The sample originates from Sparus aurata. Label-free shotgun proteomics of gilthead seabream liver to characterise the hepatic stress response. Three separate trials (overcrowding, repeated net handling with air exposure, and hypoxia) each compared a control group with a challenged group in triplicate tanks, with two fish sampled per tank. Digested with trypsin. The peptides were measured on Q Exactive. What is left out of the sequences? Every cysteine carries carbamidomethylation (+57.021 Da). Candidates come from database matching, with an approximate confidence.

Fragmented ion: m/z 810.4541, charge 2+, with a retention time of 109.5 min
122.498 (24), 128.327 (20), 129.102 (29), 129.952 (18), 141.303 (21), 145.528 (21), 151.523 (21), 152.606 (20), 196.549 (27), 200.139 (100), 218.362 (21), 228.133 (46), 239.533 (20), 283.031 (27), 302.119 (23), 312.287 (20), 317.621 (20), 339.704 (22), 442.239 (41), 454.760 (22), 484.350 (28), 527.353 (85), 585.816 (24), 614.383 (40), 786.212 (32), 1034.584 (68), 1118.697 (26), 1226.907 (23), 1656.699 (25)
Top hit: NITSAVFTTASPIIGK
Confidence: 0.90
Lower-ranked matches: none in contention
Modified residues: none; Monoisotopic mass: 1618.8930 Da; Error: +0.4 ppm; Share of listed intensity explained: 40%; Bond coverage: 4 of 15; From protein: Perilipin (PLIN2, A0A671YVB0); Protein positions: 56-71; Order taken from the database: N1-I2, T3-V6, F7-A10, P12-K16
Fragment ions:
129.102	y1-H2O+
200.139	a2+
228.133	b2+
527.353	y5+
614.383	y6+
1034.584	y10+